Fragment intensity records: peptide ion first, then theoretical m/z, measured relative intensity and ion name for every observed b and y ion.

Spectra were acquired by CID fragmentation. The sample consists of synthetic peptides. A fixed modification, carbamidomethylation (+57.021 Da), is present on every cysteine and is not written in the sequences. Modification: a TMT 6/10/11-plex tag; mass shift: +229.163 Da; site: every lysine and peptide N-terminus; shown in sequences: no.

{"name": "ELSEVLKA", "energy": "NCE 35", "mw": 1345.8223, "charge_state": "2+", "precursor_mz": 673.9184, "mz_values": [988.624, 900.524, 875.540, 788.508, 787.440, 688.371, 659.465, 629.395, 560.397, 559.329, 472.297, 447.313, 359.213], "intensity_values": [12, 13, 18, 35, 19, 20, 30, 100, 34, 11, 26, 21, 38], "ann": ["y(7)", "b(6)", "y(6)", "y(5)", "b(5)", "b(4)", "y(4)", "b(7)^2+", "y(3)", "b(3)", "b(2)", "y(2)", "b(1)"]}

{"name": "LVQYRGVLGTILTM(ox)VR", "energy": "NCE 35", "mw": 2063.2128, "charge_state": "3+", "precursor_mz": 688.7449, "mz_values": [896.024, 861.490, 822.506, 771.982, 715.440, 666.395, 658.898, 445.276], "intensity_values": [50, 50, 50, 100, 100, 100, 50, 50], "ann": ["b(14)^2+", "y(15)^2+", "b(13)^2+", "b(12)^2+", "b(11)^2+", "y(12)^2+", "b(10)^2+", "b(5)^2+"]}

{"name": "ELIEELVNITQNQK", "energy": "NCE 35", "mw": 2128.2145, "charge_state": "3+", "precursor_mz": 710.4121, "mz_values": [1383.793, 1282.746, 1169.661, 1074.610, 1055.619, 960.568, 956.550, 847.484, 843.466, 829.470, 746.436, 714.424, 643.885, 618.377, 587.343, 585.381, 537.809, 504.334, 480.787, 472.297, 424.245, 376.276, 373.722], "intensity_values": [7, 24, 28, 17, 59, 9, 47, 100, 40, 5, 50, 5, 7, 86, 7, 36, 17, 47, 9, 17, 24, 50, 5], "ann": ["b(10)", "b(9)", "b(8)", "y(7)", "b(7)", "y(6)", "b(6)", "y(5)", "b(5)", "y(12)^2+", "y(4)", "b(4)", "y(9)^2+", "y(3)", "y(8)^2+", "b(3)", "y(7)^2+", "y(2)", "y(6)^2+", "b(2)", "y(5)^2+", "y(1)", "y(4)^2+"]}

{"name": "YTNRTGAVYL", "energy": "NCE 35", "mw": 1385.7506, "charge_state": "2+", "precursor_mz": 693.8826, "mz_values": [1255.663, 1092.600, 994.532, 993.531, 922.494, 893.484, 779.441, 764.425, 628.335, 623.340, 608.324, 546.804, 497.269, 494.281, 461.751, 447.246, 433.240, 394.234, 393.234, 295.165], "intensity_values": [2, 24, 37, 11, 2, 9, 4, 6, 69, 1, 7, 100, 37, 6, 5, 1, 4, 3, 15, 15], "ann": ["b(9)", "b(8)", "y(9)", "b(7)", "b(6)", "y(8)", "y(7)", "b(4)", "b(9)^2+", "y(6)", "b(3)", "b(8)^2+", "b(7)^2+", "b(2)", "b(6)^2+", "y(8)^2+", "b(5)^2+", "y(3)", "b(1)", "y(2)"]}

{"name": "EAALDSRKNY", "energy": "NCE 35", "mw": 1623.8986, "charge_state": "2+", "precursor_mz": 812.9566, "mz_values": [1266.700, 1195.663, 1124.626, 1011.542, 972.531, 896.515, 729.398, 722.420, 665.398, 653.382, 633.854, 614.371, 598.335, 562.817, 506.275, 501.287, 448.761, 430.250, 359.213], "intensity_values": [6, 4, 3, 5, 4, 94, 100, 46, 4, 8, 35, 9, 3, 1, 1, 9, 18, 7, 9], "ann": ["y(9)", "y(8)", "y(7)", "y(6)", "b(7)", "y(5)", "b(5)", "b(9)^2+", "b(8)^2+", "y(3)", "y(9)^2+", "b(4)", "y(8)^2+", "y(7)^2+", "y(6)^2+", "b(3)", "y(5)^2+", "b(2)", "b(1)"]}

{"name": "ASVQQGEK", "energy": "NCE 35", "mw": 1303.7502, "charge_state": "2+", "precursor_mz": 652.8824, "mz_values": [1004.557, 929.489, 917.525, 818.457, 800.446, 743.425, 690.398, 615.366, 562.340, 505.318, 502.782, 487.308, 459.266, 409.732, 388.239, 376.276, 301.207], "intensity_values": [72, 67, 48, 64, 35, 42, 45, 76, 100, 26, 5, 70, 28, 6, 53, 81, 36], "ann": ["y(7)", "b(7)", "y(6)", "y(5)", "b(6)", "b(5)", "y(4)", "b(4)", "y(3)", "y(2)", "y(7)^2+", "b(3)", "y(6)^2+", "y(5)^2+", "b(2)", "y(1)", "b(1)"]}

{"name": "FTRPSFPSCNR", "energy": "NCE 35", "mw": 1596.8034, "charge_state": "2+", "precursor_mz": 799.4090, "mz_values": [1423.699, 1309.656, 1149.625, 1120.532, 965.541, 964.431, 867.378, 818.472, 780.346, 731.440, 712.353, 655.332, 634.387, 633.277, 611.293, 575.316, 560.769, 536.225, 478.286, 434.193, 377.239], "intensity_values": [24, 2, 4, 2, 50, 100, 4, 4, 9, 2, 35, 7, 41, 20, 4, 4, 4, 2, 9, 2, 13], "ann": ["b(10)", "b(9)", "b(8)", "y(9)", "b(6)", "y(8)", "y(7)", "b(5)", "y(6)", "b(4)", "b(10)^2+", "b(9)^2+", "b(3)", "y(5)", "y(10)^2+", "b(8)^2+", "y(9)^2+", "y(4)", "b(2)", "y(7)^2+", "b(1)"]}

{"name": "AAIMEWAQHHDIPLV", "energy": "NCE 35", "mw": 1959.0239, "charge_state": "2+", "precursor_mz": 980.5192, "mz_values": [1659.831, 1632.815, 1519.731, 1475.710, 1344.670, 1267.646, 1215.627, 1130.587, 1029.548, 1002.528, 958.510, 931.491, 921.980, 865.438, 830.452, 816.911, 794.901, 760.369, 745.412, 738.359, 702.856, 693.393, 634.326, 616.369, 556.334, 485.328, 479.759, 441.307, 415.730, 372.244, 328.223, 301.207], "intensity_values": [1, 4, 3, 2, 2, 9, 3, 12, 2, 3, 6, 19, 28, 9, 3, 100, 1, 98, 9, 3, 7, 7, 5, 2, 1, 3, 3, 1, 2, 2, 3, 2], "ann": ["y(14)", "b(12)", "b(11)", "y(12)", "y(11)", "b(9)", "y(10)", "b(8)", "y(9)", "b(7)", "y(8)", "b(6)", "b(14)^2+", "b(13)^2+", "y(7)", "b(12)^2+", "y(13)^2+", "b(11)^2+", "b(5)", "y(12)^2+", "b(10)^2+", "y(6)", "b(9)^2+", "b(4)", "y(5)", "b(3)", "y(8)^2+", "y(4)", "y(7)^2+", "b(2)", "y(3)", "b(1)"]}

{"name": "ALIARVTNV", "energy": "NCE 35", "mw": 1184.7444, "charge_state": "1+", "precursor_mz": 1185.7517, "mz_values": [1068.673, 954.630, 885.552, 853.582, 772.468, 754.514, 659.383, 598.413, 588.346, 527.375, 414.291], "intensity_values": [100, 12, 6, 9, 8, 36, 5, 29, 4, 45, 23], "ann": ["b(8)", "b(7)", "y(8)", "b(6)", "y(7)", "b(5)", "y(6)", "b(4)", "y(5)", "b(3)", "b(2)"]}

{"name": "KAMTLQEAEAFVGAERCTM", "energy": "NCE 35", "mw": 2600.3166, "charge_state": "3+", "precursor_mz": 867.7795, "mz_values": [1531.855, 1470.635, 1341.593, 1331.776, 1270.555, 1260.739, 1226.640, 1176.116, 1141.513, 1131.696, 1096.101, 1070.476, 1018.050, 1003.637, 953.529, 923.407, 918.010, 906.916, 890.553, 889.500, 856.393, 839.966, 824.339, 799.851, 789.506, 767.317, 766.431, 735.821, 730.913, 696.280, 671.300, 666.391, 658.465, 630.873, 587.428, 567.238, 566.352, 535.742, 502.322, 445.780, 411.137, 395.257, 329.736], "intensity_values": [2, 9, 11, 3, 14, 5, 6, 5, 25, 3, 18, 32, 9, 8, 8, 34, 26, 3, 8, 31, 8, 80, 83, 8, 8, 82, 100, 14, 69, 11, 6, 40, 8, 46, 8, 20, 11, 2, 5, 8, 3, 5, 3], "ann": ["b(10)", "y(13)", "y(12)", "b(8)", "y(11)", "b(7)", "b(18)^2+", "b(17)^2+", "y(10)", "b(6)", "b(16)^2+", "y(9)", "b(15)^2+", "b(5)", "b(14)^2+", "y(8)", "b(13)^2+", "y(16)^2+", "b(4)", "b(12)^2+", "y(15)^2+", "b(11)^2+", "y(7)", "y(14)^2+", "b(3)", "y(6)", "b(10)^2+", "y(13)^2+", "b(9)^2+", "y(5)", "y(12)^2+", "b(8)^2+", "b(2)", "b(7)^2+", "b(1)", "y(4)", "b(6)^2+", "y(9)^2+", "b(5)^2+", "b(4)^2+", "y(3)", "b(3)^2+", "b(2)^2+"]}